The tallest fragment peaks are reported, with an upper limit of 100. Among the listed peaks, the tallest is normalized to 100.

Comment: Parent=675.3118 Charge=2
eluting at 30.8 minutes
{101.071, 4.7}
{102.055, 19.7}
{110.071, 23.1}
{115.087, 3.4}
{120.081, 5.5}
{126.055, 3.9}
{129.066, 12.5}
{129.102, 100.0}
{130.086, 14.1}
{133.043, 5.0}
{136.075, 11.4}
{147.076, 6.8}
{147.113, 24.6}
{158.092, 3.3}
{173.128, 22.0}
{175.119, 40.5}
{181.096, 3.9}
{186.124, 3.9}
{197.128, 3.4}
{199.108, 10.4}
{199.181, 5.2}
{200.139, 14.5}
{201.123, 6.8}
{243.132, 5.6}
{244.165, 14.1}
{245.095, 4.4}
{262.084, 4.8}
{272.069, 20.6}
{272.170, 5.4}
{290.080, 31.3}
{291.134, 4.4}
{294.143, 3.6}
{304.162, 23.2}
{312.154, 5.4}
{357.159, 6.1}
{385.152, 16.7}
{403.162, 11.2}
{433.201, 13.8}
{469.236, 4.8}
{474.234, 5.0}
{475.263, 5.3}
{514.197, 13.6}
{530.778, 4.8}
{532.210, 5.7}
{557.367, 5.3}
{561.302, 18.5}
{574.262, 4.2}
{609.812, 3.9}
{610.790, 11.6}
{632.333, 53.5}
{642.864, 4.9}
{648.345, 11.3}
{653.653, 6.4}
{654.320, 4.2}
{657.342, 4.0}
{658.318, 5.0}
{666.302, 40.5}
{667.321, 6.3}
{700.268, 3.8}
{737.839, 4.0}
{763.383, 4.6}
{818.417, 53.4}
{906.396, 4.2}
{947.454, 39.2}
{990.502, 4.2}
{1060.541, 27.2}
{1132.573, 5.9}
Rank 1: EC[Carbamidomethyl]IEWAKEER (confident)
Precursor error: +0.7 ppm; Share of listed intensity explained: 55%; Bond coverage: 9 of 9; From protein: PCI domain-containing protein (A0A7M6UV03); Position in protein: 113-122; Precursor neutral mass: 1348.609 Da; Residues whose order the peaks leave open: none
Interpreted peaks:
- a1, 102.055
- imm. C(cam), 133.043
- y1-NH3, 158.092
- y1, 175.119
- int. AK, 200.139
- int. IE, 243.132
- a2, 262.084
- b2-H2O, 272.069
- b2, 290.080
- y2, 304.162
- b3-H2O, 385.152
- b3, 403.162
- y3, 433.201
- y7 2+, 474.234
- b4-H2O, 514.197
- y8 2+, 530.778
- b4, 532.210
- y4, 561.302
- y9 2+, 610.790
- y5, 632.333
- precursor-H2O 2+, 666.302
- b5-H2O, 700.268
- y6, 818.417
- y7, 947.454
- y8, 1060.541

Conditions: Sample species: Nasonia vitripennis. Protease for the digest: trypsin. MS instrument: Q Exactive HF.